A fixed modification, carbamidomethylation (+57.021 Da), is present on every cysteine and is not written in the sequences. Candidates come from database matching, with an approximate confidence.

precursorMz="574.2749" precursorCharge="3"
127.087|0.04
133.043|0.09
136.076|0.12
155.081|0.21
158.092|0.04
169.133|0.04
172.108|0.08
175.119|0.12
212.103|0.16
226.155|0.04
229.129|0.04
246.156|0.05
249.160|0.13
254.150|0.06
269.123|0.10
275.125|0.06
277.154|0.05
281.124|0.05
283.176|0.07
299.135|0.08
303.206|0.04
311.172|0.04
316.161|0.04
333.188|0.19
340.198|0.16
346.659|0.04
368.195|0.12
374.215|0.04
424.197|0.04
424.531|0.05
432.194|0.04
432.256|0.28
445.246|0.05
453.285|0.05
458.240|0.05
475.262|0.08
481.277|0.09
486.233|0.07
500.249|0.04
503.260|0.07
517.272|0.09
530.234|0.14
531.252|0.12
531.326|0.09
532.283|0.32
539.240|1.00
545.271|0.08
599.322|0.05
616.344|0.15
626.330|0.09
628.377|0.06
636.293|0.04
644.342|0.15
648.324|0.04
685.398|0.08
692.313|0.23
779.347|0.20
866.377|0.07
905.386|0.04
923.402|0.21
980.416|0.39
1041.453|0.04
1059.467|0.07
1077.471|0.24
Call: LYGGPGVPGGSSCGTQAR
ID confidence: almost certain, 99%
PTMs: only the fixed ones; Calculated mass: 1719.7999 Da; Share of listed intensity explained: 68%; Cleavages seen: 13 of 17; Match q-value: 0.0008; Neutral mass: 1719.803 Da
Annotation: 175.12 is y1+ | 246.16 is y2+ | 374.22 is y3+ | 475.26 is y4+ | 532.28 is y5+ | 692.31 is y6+ | 346.66 is y6++ | 779.35 is y7+ | 866.38 is y8+ | 923.40 is y9+ | 980.42 is y10+ | 1077.47 is y11+ | 539.24 is y11++ | 277.15 is b2+ | 545.27 is b6+ | 644.34 is b7+ | 158.09 is y1-NH3+ | 229.13 is y2-NH3+ | 905.39 is y9-H2O+ | 1059.47 is y11-H2O+ | 530.23 is y11-H2O++ | 316.16 is b3-H2O+ | 626.33 is b7-H2O+ | 249.16 is a2+ | 616.34 is a7+ | 127.09 is int. GP-CO | 155.08 is int. GP | 212.10 is int. GGP | 254.15 is int. PGV | 269.12 is int. GGPG | 299.14 is int. PGGS | 311.17 is int. GPGV | 133.04 is imm(C(cam)) | 136.08 is imm(Y)

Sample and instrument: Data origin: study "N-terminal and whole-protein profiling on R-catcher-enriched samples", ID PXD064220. Organism(s): Homo sapiens. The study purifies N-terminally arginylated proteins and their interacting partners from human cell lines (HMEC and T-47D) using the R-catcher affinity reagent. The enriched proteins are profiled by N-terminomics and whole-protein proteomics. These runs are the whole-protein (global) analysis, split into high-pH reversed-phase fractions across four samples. Conditions of this sample: material: cell line lysate, R-catcher-enriched proteins; treatment: R-catcher pull-down (N-terminal arginylation binder); extract: whole-protein tryptic digest, high-pH RPLC fractionated; fraction: high-pH fraction 02. Proteins were digested with trypsin. Tandem mass spectra were obtained on Q Exactive by means of HCD fragmentation.